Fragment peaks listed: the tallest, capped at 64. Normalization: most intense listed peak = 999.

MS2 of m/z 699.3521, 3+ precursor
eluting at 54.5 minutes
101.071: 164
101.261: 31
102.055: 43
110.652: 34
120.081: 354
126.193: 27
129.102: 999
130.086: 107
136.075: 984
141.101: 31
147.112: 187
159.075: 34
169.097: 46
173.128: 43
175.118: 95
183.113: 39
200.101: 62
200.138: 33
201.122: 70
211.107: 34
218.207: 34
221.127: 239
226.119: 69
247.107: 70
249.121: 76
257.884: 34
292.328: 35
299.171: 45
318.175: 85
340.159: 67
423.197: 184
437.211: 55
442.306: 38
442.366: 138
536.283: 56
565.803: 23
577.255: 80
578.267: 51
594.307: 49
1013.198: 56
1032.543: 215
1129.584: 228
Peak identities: y1 at 147.112; y3 at 318.175; y9 at 1032.543; y10 at 1129.584; b2 at 249.121; b5 at 577.255; y1-H2O at 129.102; y1-NH3 at 130.086; a2 at 221.127; int QA at 200.101; int QAV at 299.171; int PNQ at 340.159; int PPNQ at 437.211; int PPNQV at 536.283; immonium Q at 101.071; immonium E at 102.055; immonium F at 120.081; immonium Y at 136.075
Peptide candidates: {"TFEQAVQYPPNQVYIGNK": 0.90}
Theoretical neutral mass: 2095.0375 Da
Mass error: -1.4 ppm
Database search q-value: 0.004
Protein match: DUF5940 domain-containing protein (HMPREF9195_01244, A0AA87TGM3)
Measured neutral mass: 2095.034 Da
Stretches of unproven order: T1-F2, E3-A5, V6-Y8, P10-I15, G16-N17

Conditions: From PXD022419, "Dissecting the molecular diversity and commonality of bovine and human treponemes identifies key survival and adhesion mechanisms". Experimental condition: material: cell pellet. Enzyme: trypsin. The mass spectrometer used for acquisition was Q Exactive.